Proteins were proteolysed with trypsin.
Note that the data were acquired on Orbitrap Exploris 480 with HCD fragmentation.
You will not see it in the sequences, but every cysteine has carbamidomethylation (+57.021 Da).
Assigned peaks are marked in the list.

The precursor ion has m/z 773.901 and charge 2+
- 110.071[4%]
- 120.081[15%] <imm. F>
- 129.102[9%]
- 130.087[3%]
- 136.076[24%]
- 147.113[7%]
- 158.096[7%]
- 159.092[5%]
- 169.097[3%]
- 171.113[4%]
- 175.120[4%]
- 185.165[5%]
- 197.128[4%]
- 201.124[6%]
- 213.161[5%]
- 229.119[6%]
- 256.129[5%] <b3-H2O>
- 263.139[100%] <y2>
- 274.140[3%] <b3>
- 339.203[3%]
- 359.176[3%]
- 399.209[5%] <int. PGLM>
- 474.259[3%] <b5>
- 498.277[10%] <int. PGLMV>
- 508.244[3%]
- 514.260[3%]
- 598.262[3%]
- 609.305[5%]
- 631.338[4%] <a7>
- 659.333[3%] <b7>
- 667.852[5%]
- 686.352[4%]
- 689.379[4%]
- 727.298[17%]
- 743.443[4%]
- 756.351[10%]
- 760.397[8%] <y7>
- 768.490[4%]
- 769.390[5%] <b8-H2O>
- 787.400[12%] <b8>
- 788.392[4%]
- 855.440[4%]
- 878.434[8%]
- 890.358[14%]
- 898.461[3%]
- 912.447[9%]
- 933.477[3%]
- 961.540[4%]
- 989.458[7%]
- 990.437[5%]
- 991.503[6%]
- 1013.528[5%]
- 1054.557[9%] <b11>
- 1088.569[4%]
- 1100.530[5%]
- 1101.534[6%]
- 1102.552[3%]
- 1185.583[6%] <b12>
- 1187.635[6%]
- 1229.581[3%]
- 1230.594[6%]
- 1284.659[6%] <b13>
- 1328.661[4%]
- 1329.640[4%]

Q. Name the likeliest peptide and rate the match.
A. SSVLSGQQPGLMVPF [secure]

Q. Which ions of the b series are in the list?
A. b3, b5, b7, b8, b11, b12 and b13.

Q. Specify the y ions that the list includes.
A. y2 and y7.

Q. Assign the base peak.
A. The peak at m/z 263.139 is assigned to y2, which represents the last 2 residues (PF), charge 1+.

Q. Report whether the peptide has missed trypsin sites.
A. Missed cleavages: none.